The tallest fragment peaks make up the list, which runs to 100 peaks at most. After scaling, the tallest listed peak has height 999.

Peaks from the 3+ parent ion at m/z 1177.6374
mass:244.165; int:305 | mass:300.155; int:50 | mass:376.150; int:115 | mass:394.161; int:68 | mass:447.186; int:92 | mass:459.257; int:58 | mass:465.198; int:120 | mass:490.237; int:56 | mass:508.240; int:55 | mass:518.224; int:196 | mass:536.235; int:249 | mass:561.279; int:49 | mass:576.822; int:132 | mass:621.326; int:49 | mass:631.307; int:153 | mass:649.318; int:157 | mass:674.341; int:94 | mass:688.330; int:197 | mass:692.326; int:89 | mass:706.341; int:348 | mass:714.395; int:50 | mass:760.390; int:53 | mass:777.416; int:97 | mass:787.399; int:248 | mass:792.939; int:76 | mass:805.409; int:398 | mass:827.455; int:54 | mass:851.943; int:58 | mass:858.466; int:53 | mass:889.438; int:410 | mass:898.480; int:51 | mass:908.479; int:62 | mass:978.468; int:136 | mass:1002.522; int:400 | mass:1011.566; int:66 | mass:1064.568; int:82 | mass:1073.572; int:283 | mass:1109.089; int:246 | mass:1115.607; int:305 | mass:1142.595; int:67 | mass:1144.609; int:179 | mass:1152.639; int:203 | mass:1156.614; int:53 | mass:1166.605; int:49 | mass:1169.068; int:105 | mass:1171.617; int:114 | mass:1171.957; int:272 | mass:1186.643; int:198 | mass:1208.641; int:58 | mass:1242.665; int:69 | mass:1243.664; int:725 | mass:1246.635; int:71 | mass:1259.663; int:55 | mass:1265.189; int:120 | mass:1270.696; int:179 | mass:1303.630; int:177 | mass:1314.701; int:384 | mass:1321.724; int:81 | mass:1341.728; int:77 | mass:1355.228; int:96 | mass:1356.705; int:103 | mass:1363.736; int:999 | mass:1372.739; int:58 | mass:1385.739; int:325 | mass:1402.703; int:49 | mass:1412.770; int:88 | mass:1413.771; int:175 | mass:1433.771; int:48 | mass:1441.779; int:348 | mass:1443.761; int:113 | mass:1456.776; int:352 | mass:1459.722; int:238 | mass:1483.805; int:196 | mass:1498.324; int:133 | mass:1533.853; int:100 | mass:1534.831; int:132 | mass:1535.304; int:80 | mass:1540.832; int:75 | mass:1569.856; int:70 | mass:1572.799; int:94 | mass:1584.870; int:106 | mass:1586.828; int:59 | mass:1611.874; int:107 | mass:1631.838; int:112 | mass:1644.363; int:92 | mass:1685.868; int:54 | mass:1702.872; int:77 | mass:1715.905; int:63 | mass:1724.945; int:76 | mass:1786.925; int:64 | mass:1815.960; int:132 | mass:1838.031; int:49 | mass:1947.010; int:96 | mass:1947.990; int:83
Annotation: 244.17 is y2, 459.26 is y4, 674.34 is y6, 889.44 is y8, 1002.52 is y9, 1115.61 is y10, 1186.64 is y11, 1243.66 is y12, 1314.70 is y13, 1385.74 is y14, 1456.78 is y15, 1584.87 is y16, 792.94 is y16^2, 1715.91 is y17, 858.47 is y17^2, 1363.74 is y28^2, 1441.78 is y30^2, 1498.32 is y31^2, 1533.85 is y32^2, 394.16 is b3, 465.20 is b4, 536.24 is b5, 649.32 is b6, 706.34 is b7, 805.41 is b8, 1631.84 is b17, 1702.87 is b18, 851.94 is b18^2, 1815.96 is b19, 908.48 is b19^2, 1947.01 is b20, 1073.57 is b22^2, 1109.09 is b23^2, 1144.61 is b24^2, 1208.64 is b26^2, 1265.19 is b27^2, 1321.72 is b28^2, 1644.36 is b34^2, 1355.23 is y28-NH3^2, 376.15 is b3-H2O, 447.19 is b4-H2O, 518.22 is b5-H2O, 631.31 is b6-H2O, 688.33 is b7-H2O, 787.40 is b8-H2O, 1064.57 is b22-H2O^2, 508.24 is a5, 621.33 is a6, 777.42 is a8, 1171.62 is prec-H2O^3, 1171.96 is prec-NH3^3
Peptide call: ETYAALGVPTGSASRAVAIMKAAAGALITNTNSQPK (confidence 90%)
Bond coverage: 21 of 35; Observed mass: 3529.890 Da; Stretches of unproven order: E1-Y3, P9-V17, T29-N30, T31-N32, S33-Q34, P35-K36

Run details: Recorded for this sample: organism: Synechococcus; treatment: cyanophage infection. enzyme=trypsin. The instrument was Q Exactive, and the fragmentation method was HCD.